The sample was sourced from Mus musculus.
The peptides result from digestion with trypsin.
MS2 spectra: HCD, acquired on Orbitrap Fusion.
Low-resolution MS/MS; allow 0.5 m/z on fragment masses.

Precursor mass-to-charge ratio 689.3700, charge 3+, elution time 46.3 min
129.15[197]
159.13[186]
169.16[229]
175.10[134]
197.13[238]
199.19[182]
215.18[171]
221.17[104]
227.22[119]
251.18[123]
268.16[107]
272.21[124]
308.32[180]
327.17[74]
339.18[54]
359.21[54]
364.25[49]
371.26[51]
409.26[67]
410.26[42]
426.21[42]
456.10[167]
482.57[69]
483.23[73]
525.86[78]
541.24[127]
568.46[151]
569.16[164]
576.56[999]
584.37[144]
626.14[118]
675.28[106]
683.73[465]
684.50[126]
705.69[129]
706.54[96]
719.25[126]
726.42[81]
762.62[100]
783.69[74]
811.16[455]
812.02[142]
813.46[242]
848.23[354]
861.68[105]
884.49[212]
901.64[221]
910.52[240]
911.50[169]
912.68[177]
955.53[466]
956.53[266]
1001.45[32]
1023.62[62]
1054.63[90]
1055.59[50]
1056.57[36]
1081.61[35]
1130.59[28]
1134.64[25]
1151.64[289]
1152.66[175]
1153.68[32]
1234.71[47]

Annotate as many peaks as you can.
  175.10 y1 +R
  359.21 y3 +PS
  584.37 y5 +PK
  813.46 y8 +TGA
  910.52 y9 +P
  456.10 y9 2+
  1023.62 y10 +L
  1151.64 y11 +K
  576.56 y11 2+
  626.14 y12 2+ +V
  719.25 y13 2+ +W
  783.69 y14 2+ +E
  848.23 y15 2+ +E
  912.68 y16 2+ +E
  1134.64 y11-NH3
  483.23 b4-H2O
  215.18 a2
  683.73 prec-H2O 3+
  159.13 imm(W)
  911.50 y9 13C
  1152.66 y11 13C

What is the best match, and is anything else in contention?
  ELEEEWVKLPTGAPKPSR (high, 99%)